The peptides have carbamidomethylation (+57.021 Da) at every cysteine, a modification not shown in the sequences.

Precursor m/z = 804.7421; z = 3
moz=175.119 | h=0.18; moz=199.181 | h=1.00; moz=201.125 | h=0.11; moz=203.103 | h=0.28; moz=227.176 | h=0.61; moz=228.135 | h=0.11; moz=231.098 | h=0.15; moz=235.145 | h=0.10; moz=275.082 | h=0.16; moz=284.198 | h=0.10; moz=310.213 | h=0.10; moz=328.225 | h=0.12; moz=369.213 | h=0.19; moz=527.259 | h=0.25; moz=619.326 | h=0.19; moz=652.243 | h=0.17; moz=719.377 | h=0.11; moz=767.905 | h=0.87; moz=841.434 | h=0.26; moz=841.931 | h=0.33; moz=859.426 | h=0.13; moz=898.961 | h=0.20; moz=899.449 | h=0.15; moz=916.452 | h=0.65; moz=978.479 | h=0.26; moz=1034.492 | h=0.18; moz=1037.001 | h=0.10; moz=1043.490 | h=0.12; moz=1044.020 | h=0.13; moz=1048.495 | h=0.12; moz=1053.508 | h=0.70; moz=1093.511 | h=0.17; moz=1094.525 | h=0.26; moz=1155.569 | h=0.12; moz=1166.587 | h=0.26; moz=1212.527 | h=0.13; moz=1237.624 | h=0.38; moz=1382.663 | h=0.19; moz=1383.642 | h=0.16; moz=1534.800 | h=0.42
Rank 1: LLTECNFPSIAIHGGLEQQER (prob. 0.99)
Mods: only the fixed ones | Calculated mass: 2411.1903 Da | Mass error: +5.9 ppm | Matched intensity: 80%
Fragment matches:
ion	m/z
a2+	199.181
y14++	767.905
y9+	1053.508
y8+	916.452
b2+	227.176
y14+	1534.800
y11+	1237.624
y15++ isotope	841.931
internal-TE-CO	203.103
y15++	841.434
y10+	1166.587
y17++	978.479
y9++	527.259
y11++	619.326
internal-PSIA	369.213
y18-NH3++	1034.492
y1+	175.119
y19++	1093.511
internal-CN	275.082
internal-TE	231.098
y7+	859.426
b3+	328.225
internal-SI	201.125
internal-GGL	228.135
y13++	719.377
b3-H2O+	310.213

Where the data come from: The sample: organism: Plasmodium falciparum; strain: NF54; extract: streptavidin pull-down of biotinylated proteins; method: nanoLC-MS/MS Orbitrap Exploris 480 DDA positive mode. Enzyme used for proteolysis: trypsin. Method used for fragmentation: HCD.